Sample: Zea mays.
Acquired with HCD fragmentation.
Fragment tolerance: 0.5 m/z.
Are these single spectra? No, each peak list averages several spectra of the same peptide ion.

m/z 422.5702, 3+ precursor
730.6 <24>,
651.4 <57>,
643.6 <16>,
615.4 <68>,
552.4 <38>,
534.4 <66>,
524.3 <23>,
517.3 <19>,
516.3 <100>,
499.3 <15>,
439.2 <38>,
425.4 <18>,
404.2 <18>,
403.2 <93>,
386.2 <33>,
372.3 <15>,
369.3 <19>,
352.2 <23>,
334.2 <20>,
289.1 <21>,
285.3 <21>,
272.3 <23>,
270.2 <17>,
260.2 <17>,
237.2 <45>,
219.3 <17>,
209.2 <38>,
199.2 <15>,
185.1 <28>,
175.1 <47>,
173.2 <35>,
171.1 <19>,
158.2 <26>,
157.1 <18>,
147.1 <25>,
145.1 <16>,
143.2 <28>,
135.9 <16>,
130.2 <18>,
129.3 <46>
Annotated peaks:
y1 +R 175.1
y3 +GG 289.1
y3^2 145.1
y4 +N 403.2
y5 +L 516.3
y6 +V 615.4
b2 +HV 237.2
b3 +D 352.2
b4 +S 439.2
b5 +I 552.4
b6 +V 651.4
y1-18 157.1
y1-17 158.2
y4-17 386.2
y5-17 499.3
b3-18 334.2
b5-18 534.4
a2 209.2
a5 524.3
y4 isotope 404.2
y5 isotope 517.3
Ranked matches:
#1 HVDSIVVLNGGR 99%
Monoisotopic mass: 1264.6888 Da
Stretches of unproven order: H1-V2